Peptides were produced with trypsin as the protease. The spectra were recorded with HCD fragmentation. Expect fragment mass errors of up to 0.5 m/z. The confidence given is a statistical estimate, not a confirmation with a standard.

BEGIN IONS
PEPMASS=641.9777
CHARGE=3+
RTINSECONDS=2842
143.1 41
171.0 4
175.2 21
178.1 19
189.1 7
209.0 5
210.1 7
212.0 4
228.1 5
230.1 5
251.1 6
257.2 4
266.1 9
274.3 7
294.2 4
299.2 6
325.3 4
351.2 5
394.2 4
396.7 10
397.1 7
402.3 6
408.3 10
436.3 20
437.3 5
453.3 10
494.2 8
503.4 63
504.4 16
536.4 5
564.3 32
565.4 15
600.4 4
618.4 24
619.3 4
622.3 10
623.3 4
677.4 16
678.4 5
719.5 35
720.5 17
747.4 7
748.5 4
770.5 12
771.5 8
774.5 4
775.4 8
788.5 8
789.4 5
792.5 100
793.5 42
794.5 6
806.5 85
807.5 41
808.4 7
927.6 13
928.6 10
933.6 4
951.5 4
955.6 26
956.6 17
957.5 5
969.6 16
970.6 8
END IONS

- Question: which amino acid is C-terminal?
  R = arginine.

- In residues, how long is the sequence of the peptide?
  The peptide has 16 residues.

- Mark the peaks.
  a1 = 143.1, y1 = 175.2, b2 = 228.1, y2-NH3 = 257.2, y2 = 274.3, b3 = 299.2, y3 = 402.3, b4 = 436.3, b4+i = 437.3, y4 = 503.4, y4+i = 504.4, b5 = 564.3, b5+i = 565.4, y5-H2O = 600.4, y5 = 618.4, y5+i = 619.3, b6 = 677.4, b6+i = 678.4, y6 = 719.5, y6+i = 720.5, b7-H2O = 774.5, b7-NH3 = 775.4, y7-H2O = 788.5, y7-H2O+i = 789.4, b7 = 792.5, b7+i = 793.5, y7 = 806.5, y7+i = 807.5, y8-H2O = 951.5, b8 = 955.6, b8+i = 956.6, y8 = 969.6, y8+i = 970.6

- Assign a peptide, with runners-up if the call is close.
  (cam)-LGAHQLDYYSTDTQVR - 0.85 / another sequence or form - 0.15

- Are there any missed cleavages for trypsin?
  No site was missed.